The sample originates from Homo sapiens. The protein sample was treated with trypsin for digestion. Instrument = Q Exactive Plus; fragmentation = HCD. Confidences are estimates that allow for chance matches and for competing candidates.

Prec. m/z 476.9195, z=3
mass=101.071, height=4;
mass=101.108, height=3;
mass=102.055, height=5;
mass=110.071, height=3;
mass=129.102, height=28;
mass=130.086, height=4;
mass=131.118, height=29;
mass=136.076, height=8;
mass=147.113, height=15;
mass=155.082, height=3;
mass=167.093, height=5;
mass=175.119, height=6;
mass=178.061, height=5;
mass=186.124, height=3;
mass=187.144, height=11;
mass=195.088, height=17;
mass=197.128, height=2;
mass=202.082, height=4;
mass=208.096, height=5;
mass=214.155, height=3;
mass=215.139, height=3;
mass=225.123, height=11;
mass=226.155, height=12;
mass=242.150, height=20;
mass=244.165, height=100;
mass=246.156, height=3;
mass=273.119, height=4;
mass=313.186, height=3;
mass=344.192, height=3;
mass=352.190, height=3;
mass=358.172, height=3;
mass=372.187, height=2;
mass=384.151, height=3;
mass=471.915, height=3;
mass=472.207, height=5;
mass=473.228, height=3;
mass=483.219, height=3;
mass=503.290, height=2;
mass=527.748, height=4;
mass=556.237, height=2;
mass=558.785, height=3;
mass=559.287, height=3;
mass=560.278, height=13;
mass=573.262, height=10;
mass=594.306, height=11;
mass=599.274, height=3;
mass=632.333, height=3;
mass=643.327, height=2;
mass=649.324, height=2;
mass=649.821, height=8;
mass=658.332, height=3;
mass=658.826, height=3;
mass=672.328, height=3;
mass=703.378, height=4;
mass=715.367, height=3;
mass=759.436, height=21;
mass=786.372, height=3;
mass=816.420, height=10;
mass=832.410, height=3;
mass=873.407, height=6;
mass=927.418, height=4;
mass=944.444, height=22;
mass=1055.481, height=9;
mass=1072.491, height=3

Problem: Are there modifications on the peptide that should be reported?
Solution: No modification to report.

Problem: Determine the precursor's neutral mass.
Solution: (m/z − 1.00728) × 3 = 1427.737 Da.

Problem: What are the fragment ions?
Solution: {"y1": 147.113, "y2": 244.165, "y6": 715.367, "y7": 816.420, "y10++": 558.785, "y11++": 594.306, "y12++": 658.332, "b2": 242.150, "b3": 313.186, "y1-H2O": 129.102, "y1-NH3": 130.086, "y2-H2O": 226.155, "y12-H2O++": 649.324, "y12-NH3++": 649.821, "b2-NH3": 225.123, "a2": 214.155, "ASN internal": 273.119, "TNK internal": 344.192, "KND internal": 358.172, "ASNV internal": 372.187, "immonium Q": 101.071, "immonium K": 101.108, "y10++ iso1": 559.287}

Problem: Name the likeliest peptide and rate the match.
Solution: LQASNVTNKNDPK (confidence 99%)

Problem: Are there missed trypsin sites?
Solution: 1, on the C-terminal side of K9.

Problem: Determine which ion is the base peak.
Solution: The ion y2 accounts for m/z 244.165: the last 2 residues (PK), charge 1+.

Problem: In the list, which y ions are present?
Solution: y1, y2, y6, y7, y10, y11 and y12.

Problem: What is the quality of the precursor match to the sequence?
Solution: Calculated m/z 476.9196 implies an error of -0.1 ppm.